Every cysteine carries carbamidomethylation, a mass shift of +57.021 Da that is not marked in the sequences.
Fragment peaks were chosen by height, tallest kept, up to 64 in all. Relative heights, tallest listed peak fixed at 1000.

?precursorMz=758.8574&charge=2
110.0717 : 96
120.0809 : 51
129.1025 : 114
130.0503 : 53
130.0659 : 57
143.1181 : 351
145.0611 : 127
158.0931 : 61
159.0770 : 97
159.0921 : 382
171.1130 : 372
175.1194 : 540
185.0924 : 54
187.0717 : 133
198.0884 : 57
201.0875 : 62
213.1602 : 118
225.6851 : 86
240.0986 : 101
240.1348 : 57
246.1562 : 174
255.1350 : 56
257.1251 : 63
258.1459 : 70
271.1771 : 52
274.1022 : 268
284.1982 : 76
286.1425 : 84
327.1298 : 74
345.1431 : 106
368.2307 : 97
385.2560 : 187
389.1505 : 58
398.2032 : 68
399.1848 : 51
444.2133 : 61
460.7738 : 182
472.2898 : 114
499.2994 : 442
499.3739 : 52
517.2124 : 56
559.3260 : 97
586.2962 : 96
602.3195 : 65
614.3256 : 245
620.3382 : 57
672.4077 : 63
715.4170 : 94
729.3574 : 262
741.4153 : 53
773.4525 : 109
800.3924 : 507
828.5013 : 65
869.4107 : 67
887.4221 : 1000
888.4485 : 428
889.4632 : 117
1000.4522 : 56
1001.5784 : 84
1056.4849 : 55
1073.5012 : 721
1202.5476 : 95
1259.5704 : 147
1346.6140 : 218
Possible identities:
1. VASGEWSADDNPLR: 99%
Modified residues: none | Formula: C64H97N19O24 | Error: +3.2 ppm | Bonds covered: 11 of 13 | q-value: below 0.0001 | Measured neutral mass: 1515.700 Da
Peaks accounted for:
a_2+: 143.1181
internal SG: 145.0611
y_1-NH3+: 158.0931
internal AS: 159.0770
imm. W: 159.0921
b_2+: 171.1130
y_1+: 175.1194
internal GE: 187.0717
b_3-H2O+: 240.1348
b_3+: 258.1459
y_2-NH3+: 271.1771
internal SGE: 274.1022
internal DNP: 327.1298
internal ASGE: 345.1431
y_3-NH3+: 368.2307
y_3+: 385.2560
b_5+: 444.2133
y_4+: 499.2994
y_5+: 614.3256
y_6+: 729.3574
y_7+: 800.3924
y_8-H2O+: 869.4107
y_8+: 887.4221
y_9-NH3+: 1056.4849
y_9+: 1073.5012
y_10+: 1202.5476
y_11+: 1259.5704
y_12+: 1346.6140
Likely co-fragmented peptide: MEQQLDTLSPVTR (2+, m/z 759.39): b_3+ 389.1505, y_4+ 472.2898, b_4+ 517.2124, y_6+ 672.4077, y_7+ 773.4525

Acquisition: Species: Streptomyces peucetius subsp. caesius. Digested with trypsin. Setup: Q Exactive HF, HCD.